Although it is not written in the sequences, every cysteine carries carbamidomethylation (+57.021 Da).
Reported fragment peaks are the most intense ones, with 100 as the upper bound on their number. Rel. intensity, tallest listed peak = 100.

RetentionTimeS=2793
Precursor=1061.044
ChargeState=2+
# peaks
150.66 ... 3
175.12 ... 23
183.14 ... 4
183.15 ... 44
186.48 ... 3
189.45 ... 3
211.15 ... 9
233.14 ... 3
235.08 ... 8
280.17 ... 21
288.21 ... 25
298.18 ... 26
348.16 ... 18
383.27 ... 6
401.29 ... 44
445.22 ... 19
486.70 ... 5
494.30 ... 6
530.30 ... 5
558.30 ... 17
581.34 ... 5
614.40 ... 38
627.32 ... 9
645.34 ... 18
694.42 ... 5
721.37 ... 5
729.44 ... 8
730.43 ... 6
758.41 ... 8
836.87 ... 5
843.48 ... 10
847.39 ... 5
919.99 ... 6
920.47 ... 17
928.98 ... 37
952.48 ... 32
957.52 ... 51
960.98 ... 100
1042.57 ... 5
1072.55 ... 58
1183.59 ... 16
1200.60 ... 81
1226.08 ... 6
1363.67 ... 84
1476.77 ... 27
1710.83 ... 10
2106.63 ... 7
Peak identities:
175.12 → y1
288.21 → y2
401.29 → y3
614.40 → y5
729.44 → y6
843.48 → y7
957.52 → y8
1072.55 → y9
1200.60 → y10
1363.67 → y11
1476.77 → y12
1710.83 → y14
960.98 → y16^2
298.18 → b3
645.34 → b6
758.41 → b7
1183.59 → y10-NH3
847.39 → y14-NH3^2
928.98 → y16-CH4SO^2
952.48 → y16-NH3^2
280.17 → b3-H2O
581.34 → b6-CH4SO
627.32 → b6-H2O
694.42 → b7-CH4SO
730.43 → a7
183.15 → int. PI-CO
211.15 → int. PI
235.08 → int. SM[+15.9949]
348.16 → int. ISM[+15.9949]
445.22 → int. PISM[+15.9949]
558.30 → int. PISM[+15.9949]L
721.37 → int. PISM[+15.9949]LY
Match: LSPISM[+15.9949]LYQDNNDNVILR (99%)
Modified residues: oxidation on M6
Matched intensity: 91%
From protein: Growth/differentiation factor 3 (GDF3, Q9NR23)
Position in protein: 334-351
Species: Homo sapiens
Order not fixed by the main ion series: L1-S2, S5-M6, N14-V15

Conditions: The material is from Homo sapiens. The peptides result from digestion with trypsin. Fragmented using HCD.